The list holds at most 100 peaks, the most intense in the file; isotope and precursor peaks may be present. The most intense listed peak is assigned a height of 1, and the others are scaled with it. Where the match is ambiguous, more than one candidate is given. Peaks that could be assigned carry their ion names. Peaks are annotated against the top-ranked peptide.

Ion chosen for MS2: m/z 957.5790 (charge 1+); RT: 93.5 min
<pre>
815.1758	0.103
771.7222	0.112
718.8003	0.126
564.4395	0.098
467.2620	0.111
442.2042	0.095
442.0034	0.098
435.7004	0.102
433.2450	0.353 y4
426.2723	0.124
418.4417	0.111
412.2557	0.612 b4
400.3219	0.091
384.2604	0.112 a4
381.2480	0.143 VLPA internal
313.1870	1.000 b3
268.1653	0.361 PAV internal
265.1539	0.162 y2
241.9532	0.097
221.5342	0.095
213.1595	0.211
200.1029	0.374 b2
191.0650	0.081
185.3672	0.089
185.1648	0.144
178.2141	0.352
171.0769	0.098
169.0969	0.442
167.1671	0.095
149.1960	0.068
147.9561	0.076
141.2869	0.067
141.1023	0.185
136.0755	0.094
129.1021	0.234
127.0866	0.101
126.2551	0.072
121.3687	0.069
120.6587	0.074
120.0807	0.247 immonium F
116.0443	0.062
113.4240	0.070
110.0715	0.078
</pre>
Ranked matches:
1) AQIVLPAVF [98%]
Theoretical neutral mass: 956.5695 Da; Mass error: +2.3 ppm; Share of listed intensity explained: 45%; Bonds covered: 5 of 8; Protein: Phospholipid-transporting ATPase ABCA1 (ABCA1, O95477); Protein positions: 1349-1357; Measured neutral mass: 956.572 Da; Residues whose order the peaks leave open: A1-Q2, P6-A7, V8-F9

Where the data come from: Material from Homo sapiens was analysed. Conditions of this sample: extract: HLA-I bound peptides (immunoprecipitation). No protease step here; the peptides were measured undigested. The fragmentation method was HCD, and the measurements were made on Orbitrap Fusion Lumos.